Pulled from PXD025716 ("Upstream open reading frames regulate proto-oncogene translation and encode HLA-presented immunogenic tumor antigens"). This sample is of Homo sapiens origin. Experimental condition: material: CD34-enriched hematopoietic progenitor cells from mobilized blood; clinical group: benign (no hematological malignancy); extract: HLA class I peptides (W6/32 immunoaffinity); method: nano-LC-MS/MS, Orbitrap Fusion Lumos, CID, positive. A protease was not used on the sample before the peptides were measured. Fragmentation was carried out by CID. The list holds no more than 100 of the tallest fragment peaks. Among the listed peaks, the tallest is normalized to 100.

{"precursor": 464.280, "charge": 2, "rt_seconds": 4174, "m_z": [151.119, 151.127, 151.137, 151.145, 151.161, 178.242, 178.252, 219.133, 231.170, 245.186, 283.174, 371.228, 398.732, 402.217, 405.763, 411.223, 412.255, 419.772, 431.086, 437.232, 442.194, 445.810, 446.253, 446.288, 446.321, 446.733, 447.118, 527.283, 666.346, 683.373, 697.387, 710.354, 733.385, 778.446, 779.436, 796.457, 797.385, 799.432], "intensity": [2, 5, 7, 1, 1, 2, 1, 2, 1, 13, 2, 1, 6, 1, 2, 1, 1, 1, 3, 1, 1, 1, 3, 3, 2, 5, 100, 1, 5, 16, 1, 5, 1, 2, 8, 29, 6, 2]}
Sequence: ILANDGVLL - 99%
Formula: C42H74N10O13
Theoretical neutral mass: 926.5437 Da
Matched intensity: 30%
Bond coverage: 4 of 8
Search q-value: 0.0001
Protein: Proteasome subunit alpha type-4 (PSMA4, P25789)
Protein positions: 37-45
Organism: Homo sapiens
Neutral mass: 926.545 Da
Annotated peaks: y2 245.186 | b4 412.255 | b5 527.283 | b7-NH3 666.346 | b7 683.373 | b8-H2O 778.446 | b8-NH3 779.436 | b8 796.457